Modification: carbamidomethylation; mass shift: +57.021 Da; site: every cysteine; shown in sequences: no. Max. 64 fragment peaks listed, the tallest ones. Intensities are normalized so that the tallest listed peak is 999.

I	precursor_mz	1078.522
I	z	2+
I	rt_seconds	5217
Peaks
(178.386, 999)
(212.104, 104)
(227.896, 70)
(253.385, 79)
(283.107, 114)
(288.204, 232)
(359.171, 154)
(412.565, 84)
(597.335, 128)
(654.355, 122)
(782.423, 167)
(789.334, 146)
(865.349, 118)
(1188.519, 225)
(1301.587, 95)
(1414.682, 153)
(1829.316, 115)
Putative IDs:
1) ALEVEEALLCMDGAGPPDLR - fairly high
Modifications: only the fixed ones
Theoretical neutral mass: 2155.0289 Da
Backbone bonds with an ion: 7 of 19
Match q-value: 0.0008
Protein match: Thymidine phosphorylase (TYMP, P19971)
Residues: 284-303
Residues the ladder does not order: A1-A7, C10-D12, G13-A14, P16-D18, L19-R20
Peak labels: {"y2": 288.204, "y11": 1188.519, "y8": 782.423, "y13": 1414.682, "y5": 597.335, "y6": 654.355, "y12": 1301.587}

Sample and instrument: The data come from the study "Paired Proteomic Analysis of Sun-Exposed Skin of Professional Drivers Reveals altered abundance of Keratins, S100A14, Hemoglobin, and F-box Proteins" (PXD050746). Sample: Homo sapiens. Sample details: material: facial skin (microdermabrasion sample). Protein cleavage by trypsin. The spectra come from Orbitrap Fusion Lumos, and fragmentation was by HCD.